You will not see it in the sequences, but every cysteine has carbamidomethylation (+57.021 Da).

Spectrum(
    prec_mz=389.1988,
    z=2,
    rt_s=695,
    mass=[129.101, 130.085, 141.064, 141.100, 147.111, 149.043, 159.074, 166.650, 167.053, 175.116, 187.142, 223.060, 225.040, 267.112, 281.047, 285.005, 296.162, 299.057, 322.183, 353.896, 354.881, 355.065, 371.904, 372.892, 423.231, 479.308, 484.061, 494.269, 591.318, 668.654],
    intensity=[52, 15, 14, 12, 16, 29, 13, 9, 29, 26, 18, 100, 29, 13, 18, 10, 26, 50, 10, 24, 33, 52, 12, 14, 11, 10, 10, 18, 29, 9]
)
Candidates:
1. GEPATFR (very high, 99%)
Mods: none
Chemical formula: C34H52N10O11
Monoisotopic mass: 776.3817 Da
Cleavages seen: 5 of 6
Observed mass: 776.383 Da
Order not fixed by the main ion series: G1-E2
Peaks accounted for: 159.074: a2, 175.116: y1, 296.162: y5(2+), 322.183: y2, 423.231: y3, 494.269: y4, 591.318: y5

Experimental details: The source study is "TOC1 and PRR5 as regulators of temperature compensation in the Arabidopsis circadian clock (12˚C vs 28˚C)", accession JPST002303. The sample comes from Arabidopsis thaliana. The protease used was trypsin. MS instrument: Orbitrap Exploris 480 | fragmentation: HCD.